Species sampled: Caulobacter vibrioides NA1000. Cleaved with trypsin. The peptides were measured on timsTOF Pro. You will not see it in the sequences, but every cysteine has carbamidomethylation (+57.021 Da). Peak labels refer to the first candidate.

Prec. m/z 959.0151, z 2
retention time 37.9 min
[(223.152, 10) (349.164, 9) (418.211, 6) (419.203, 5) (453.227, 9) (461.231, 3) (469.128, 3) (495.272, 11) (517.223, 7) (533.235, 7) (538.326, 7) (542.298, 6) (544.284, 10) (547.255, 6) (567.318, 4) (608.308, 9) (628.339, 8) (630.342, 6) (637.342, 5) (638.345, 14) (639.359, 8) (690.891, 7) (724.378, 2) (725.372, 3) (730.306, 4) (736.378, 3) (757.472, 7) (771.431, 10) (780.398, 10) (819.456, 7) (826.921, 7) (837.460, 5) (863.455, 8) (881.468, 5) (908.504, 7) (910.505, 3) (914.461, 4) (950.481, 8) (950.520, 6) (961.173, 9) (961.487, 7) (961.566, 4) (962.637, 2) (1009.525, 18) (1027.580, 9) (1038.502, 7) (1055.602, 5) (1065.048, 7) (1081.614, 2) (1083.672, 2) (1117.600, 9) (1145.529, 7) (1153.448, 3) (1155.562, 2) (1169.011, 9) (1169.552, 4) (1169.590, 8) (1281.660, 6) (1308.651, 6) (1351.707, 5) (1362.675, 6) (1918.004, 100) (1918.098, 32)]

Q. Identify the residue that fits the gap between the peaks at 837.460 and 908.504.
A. They sit 71.044 apart, and that matches alanine (A) (residue mass 71.037).

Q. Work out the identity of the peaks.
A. 418.211 y4 | 628.339 y6 +PL | 1009.525 y9 +FPH | 1351.707 y13 | 780.398 y15++ +HA | 495.272 b4 | 637.342 b6 +AA | 724.378 b7 +S | 837.460 b8 +L | 908.504 b9 +A | 819.456 b8-H2O | 950.481 precursor-NH3++

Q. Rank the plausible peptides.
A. {"LMLHAASLAFPHPLGGER": "99%"}

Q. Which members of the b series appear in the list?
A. b4, b6, b7, b8 and b9.

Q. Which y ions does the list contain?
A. y4, y6, y9, y13 and y15.